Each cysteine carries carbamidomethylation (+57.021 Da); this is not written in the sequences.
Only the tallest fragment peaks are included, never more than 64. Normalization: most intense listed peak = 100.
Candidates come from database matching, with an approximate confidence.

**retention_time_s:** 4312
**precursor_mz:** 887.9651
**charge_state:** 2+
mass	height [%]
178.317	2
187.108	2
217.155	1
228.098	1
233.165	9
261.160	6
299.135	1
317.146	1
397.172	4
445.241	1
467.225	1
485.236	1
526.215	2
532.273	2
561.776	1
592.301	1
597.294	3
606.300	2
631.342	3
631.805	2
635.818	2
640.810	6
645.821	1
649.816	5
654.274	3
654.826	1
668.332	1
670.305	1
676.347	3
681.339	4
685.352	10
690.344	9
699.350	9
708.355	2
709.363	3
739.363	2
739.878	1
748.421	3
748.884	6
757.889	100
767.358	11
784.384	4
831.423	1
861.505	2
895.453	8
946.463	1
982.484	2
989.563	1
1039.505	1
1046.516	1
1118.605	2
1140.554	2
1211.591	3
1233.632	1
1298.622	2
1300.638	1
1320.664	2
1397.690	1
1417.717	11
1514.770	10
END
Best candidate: IFPPSDEQLKSGTASVV
Match confidence: secure, 99%
Molecular formula: C79H127N19O27
Theoretical neutral mass: 1773.9149 Da
Mass error: +0.4 ppm
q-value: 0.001
Observed mass: 1773.916 Da
Stretches of unproven order: K10-S15
Peak identities: {"internal-SV": 187.108, "y_2": 217.155, "a_2": 233.165, "b_2": 261.160, "internal-SGTA": 317.146, "internal-PPSD": 397.172, "internal-PPSDE": 526.215, "internal-PPSDEQ": 654.274, "internal-PSDEQL": 670.305, "y_14 2+": 709.363, "y_8": 748.421, "y_15-H2O 2+": 748.884, "y_15 2+": 757.889, "y_16 2+": 831.423, "y_9": 861.505, "y_10": 989.563, "y_11": 1118.605, "y_12": 1233.632, "y_13": 1320.664, "y_14": 1417.717, "y_15": 1514.770}

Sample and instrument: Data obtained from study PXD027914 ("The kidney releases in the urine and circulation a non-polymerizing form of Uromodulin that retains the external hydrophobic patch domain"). Sampled organism(s): Homo sapiens. Proteolysis: chymotrypsin. Tandem mass spectra were obtained by HCD.